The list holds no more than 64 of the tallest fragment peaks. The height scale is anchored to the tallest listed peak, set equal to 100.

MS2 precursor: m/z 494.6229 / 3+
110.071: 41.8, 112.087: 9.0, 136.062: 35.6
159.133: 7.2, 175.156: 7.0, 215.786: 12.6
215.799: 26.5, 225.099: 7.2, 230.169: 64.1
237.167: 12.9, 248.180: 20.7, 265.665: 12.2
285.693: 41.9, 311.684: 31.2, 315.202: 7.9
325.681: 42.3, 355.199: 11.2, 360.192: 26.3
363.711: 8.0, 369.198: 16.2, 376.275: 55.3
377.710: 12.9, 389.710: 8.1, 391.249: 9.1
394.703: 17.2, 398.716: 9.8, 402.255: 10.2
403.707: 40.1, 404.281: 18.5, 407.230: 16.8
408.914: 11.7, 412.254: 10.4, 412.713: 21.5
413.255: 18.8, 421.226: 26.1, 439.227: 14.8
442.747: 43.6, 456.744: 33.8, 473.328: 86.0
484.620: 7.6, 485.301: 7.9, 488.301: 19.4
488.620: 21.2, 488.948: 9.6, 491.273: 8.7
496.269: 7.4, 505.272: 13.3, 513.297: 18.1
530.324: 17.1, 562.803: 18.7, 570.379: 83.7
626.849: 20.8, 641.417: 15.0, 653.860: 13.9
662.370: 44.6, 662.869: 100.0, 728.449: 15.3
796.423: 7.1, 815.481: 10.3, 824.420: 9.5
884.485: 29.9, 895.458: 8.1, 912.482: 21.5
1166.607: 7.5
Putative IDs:
#1 (tmt)-GSRHSSAPPK(tmt), probability 95%
Modifications: a TMT 6/10/11-plex tag on the N-terminus and a TMT 6/10/11-plex tag on K10; Precursor error: -3.2 ppm; Intensity explained: 53%; Protein: FACT complex subunit SPT16 (SUPT16H, Q9Y5B9); Residues: 1034-1043; Organism: Homo sapiens; Residues whose order the peaks leave open: G1-R3
Peak labels:
376.275 y1
473.328 y2
237.167 y2^2
570.379 y3
285.693 y3^2
641.417 y4
728.449 y5
815.481 y6
530.324 b3
265.665 b3^2
377.710 b5^2
421.226 b6^2
912.482 b7
456.744 b7^2
505.272 b8^2
513.297 b3-NH3
325.681 b4-NH3^2
369.198 b5-NH3^2
824.420 b6-NH3
412.713 b6-NH3^2
895.458 b7-NH3
496.269 b8-H2O^2
884.485 a7
488.620 precursor-H2O^3
488.948 precursor-NH3^3
225.099 HS internal
110.071 H immonium
112.087 R-NH3 immonium
230.169 tag ion

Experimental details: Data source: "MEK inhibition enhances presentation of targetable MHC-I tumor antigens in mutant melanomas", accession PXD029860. This one is from Homo sapiens. Sample conditions: strain: IPC-298; material: melanoma cells. The proteins were cleaved with trypsin. These are HCD spectra acquired on Orbitrap Exploris 480.